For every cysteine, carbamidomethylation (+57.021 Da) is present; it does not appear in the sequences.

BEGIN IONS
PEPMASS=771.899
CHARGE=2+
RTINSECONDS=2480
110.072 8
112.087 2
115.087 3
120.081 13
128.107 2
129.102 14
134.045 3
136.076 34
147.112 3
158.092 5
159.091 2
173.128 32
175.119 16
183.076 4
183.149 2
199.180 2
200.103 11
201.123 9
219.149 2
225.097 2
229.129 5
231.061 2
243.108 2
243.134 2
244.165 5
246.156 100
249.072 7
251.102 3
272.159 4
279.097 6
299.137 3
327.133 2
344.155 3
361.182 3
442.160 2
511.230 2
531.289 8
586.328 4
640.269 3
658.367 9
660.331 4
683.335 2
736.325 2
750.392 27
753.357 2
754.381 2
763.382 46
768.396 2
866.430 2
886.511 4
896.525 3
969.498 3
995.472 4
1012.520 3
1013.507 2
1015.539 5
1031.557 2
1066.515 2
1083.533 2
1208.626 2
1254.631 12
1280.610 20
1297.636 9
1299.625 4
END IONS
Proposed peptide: (carb)-AQERELLEAVDAR
Probability correct: 0.99
PTMs: carbamylation on the N-terminus
Elemental formula: C63H107N21O24
Theoretical neutral mass: 1541.7798 Da
Share of listed intensity explained: 50%
Protein match: Protein PML (PML, P29590)
Location: 292-304
Protein's organism: Homo sapiens
Order not shown by the fragments: A1-Q2, E5-L7
Peaks accounted for: 246.156 is y2, 763.382 is precursor-NH3++, 1280.610 is b11-NH3, 175.119 is y1, 1297.636 is b11, 531.289 is y5, 158.092 is y1-NH3, 1015.539 is y9, 229.129 is y2-NH3, 995.472 is b8-NH3, 660.331 is y6, 586.328 is y10++, 361.182 is y3, 344.155 is a3, 640.269 is b5-NH3, 1066.515 is b9-NH3, 112.087 is imm R-NH3, 753.357 is b6-NH3, 225.097 is b2-H2O, 1083.533 is b9, 243.108 is b2, 511.230 is b4-NH3, 243.134 is int(EL), 866.430 is b7-NH3

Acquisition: The sample comes from Homo sapiens. Sample conditions: material: lung tissue; clinical group: lung squamous cell carcinoma tumor; method: label-free LC-MS/MS, Q Exactive, basic reversed-phase fractionation; fraction: bRPLC fraction 02. The protein sample was treated with trypsin for digestion. The method of fragmentation was HCD.